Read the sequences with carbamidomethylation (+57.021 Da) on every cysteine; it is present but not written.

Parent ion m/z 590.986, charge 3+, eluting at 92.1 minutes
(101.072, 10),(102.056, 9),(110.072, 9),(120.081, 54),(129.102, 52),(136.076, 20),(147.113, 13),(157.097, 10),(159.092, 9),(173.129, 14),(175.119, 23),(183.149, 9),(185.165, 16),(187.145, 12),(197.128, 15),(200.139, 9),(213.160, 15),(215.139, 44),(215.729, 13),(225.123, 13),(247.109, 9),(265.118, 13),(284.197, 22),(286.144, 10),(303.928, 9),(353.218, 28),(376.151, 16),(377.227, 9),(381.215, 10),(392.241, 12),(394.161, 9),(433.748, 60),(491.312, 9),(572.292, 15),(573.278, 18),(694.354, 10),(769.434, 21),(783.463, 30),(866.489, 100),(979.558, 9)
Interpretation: ELGVEYTLPPLHFQK (0.90)
Molecular formula: C84H127N19O23
Share of listed intensity explained: 60%
Source protein: Small ribosomal subunit protein uS15m (Mrps15, Q9DC71)
Residues: 185-199
Species: Mus musculus
Neutral mass: 1769.936 Da
Residues the ladder does not order: E1-L8, P10-Q14
Marked peaks: 147.113 -> y1, 769.434 -> y6, 866.489 -> y7, 433.748 -> y7^2, 129.102 -> y1-H2O, 225.123 -> b2-H2O, 381.215 -> b4-H2O, 102.056 -> a1, 215.139 -> a2, 157.097 -> int(GV), 247.109 -> int(YT-H2O), 265.118 -> int(YT), 376.151 -> int(EYT-H2O), 394.161 -> int(EYT), 101.072 -> immonium Q, 110.072 -> immonium H, 120.081 -> immonium F, 136.076 -> immonium Y

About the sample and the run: Taxon: Mus musculus. Recorded for this sample: genotype: wild type; health: healthy. Peptides were generated by digestion with trypsin. Run on Q Exactive HF-X, fragmented with HCD.